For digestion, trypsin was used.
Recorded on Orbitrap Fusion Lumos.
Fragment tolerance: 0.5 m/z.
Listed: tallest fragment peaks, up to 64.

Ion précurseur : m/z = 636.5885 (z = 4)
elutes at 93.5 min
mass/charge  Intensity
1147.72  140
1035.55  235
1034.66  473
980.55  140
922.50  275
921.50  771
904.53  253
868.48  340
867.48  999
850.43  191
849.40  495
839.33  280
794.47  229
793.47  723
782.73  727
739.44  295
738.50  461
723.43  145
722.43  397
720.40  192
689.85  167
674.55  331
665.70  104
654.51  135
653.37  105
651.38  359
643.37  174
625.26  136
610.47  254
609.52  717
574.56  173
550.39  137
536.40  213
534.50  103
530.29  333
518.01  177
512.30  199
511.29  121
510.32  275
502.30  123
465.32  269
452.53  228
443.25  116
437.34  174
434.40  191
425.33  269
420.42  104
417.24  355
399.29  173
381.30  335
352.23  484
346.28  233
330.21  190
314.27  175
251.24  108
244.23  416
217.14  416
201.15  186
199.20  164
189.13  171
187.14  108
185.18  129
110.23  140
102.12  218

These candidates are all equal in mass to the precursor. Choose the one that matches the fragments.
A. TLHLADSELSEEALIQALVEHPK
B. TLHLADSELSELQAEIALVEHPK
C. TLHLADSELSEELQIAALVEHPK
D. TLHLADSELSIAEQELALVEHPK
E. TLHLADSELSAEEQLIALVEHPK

A fits best. For the b and y ions, the match counts are 23 for A, 21 for B, 18 for C, 20 for D and 19 for E.

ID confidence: 0.99
Annotation: 110.23 immonium H, 187.14 a2, 244.23 y2, 352.23 b3, 381.30 y3, 434.40 b8++, 437.34 a4, 465.32 b4, 510.32 y4, 511.29 y4 M+1, 518.01 y9++, 534.50 b10++, 536.40 b5, 574.56 y10++, 609.52 y5, 610.47 y5 M+1, 651.38 b6, 654.51 b12-H2O++, 674.55 y12++, 689.85 b13-H2O++, 720.40 b7-H2O, 722.43 y6, 723.43 y6 M+1, 738.50 b7, 782.73 y14++, 793.47 y7, 794.47 y7 M+1, 867.48 b8, 868.48 b8 M+1, 904.53 y8-NH3, 921.50 y8, 922.50 y8 M+1, 980.55 b9, 1034.66 y9, 1035.55 y9 M+1, 1147.72 y10